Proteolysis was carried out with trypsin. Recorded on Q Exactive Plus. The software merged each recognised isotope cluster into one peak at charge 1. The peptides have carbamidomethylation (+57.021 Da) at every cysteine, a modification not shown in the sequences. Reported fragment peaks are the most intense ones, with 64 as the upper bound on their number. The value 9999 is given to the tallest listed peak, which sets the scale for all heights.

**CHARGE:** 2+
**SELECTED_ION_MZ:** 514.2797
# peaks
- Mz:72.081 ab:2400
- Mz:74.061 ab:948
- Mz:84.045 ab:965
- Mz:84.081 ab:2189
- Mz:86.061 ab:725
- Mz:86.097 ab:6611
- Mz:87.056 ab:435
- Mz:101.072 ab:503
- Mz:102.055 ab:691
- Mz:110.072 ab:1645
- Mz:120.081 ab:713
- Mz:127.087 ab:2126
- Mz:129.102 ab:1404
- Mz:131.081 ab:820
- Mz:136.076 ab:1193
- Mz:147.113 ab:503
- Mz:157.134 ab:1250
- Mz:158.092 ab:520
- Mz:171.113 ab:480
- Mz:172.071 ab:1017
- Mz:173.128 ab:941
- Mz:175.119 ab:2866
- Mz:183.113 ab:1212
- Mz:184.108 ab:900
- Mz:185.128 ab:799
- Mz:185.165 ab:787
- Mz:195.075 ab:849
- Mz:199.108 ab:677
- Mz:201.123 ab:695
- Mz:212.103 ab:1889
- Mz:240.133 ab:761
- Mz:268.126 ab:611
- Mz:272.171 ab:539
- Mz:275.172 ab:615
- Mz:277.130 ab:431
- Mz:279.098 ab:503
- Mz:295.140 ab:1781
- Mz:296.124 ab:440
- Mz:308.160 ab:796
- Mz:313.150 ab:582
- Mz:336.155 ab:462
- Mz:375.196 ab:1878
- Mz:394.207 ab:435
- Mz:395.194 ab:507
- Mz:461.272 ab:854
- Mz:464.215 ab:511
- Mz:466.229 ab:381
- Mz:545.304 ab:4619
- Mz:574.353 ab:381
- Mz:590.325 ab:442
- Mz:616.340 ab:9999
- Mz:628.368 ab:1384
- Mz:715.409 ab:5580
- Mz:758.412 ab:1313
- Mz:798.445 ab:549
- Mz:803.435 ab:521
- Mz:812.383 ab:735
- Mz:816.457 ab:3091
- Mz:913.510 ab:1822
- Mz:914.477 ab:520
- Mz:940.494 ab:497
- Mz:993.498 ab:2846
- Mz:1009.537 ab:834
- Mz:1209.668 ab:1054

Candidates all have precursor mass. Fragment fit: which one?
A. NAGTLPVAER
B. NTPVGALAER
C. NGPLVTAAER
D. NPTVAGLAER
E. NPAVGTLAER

Chosen: D (NPTVAGLAER). How many b and y ions does each candidate match? 3 for A, 6 for B, 4 for C, 9 for D and 5 for E.

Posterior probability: 0.99
Assignments:
  72.081 imm V
  74.061 imm T
  84.045 imm E-H2O
  86.097 imm L/I
  87.056 a1
  102.055 imm E
  157.134 internal-LA-CO
  158.092 y1-NH3
  171.113 internal-VA
  173.128 internal-TV-CO
  175.119 y1
  183.113 internal-TV-H2O
  184.108 a2
  185.128 internal-LA
  195.075 b2-NH3
  199.108 internal-PT
  201.123 internal-TV
  212.103 b2
  295.140 b3-H2O
  296.124 b3-NH3
  313.150 b3
  375.196 y3
  394.207 b4-H2O
  395.194 b4-NH3
  466.229 b5-NH3
  545.304 y5
  616.340 y6
  715.409 y7
  798.445 y8-H2O
  816.457 y8
  913.510 y9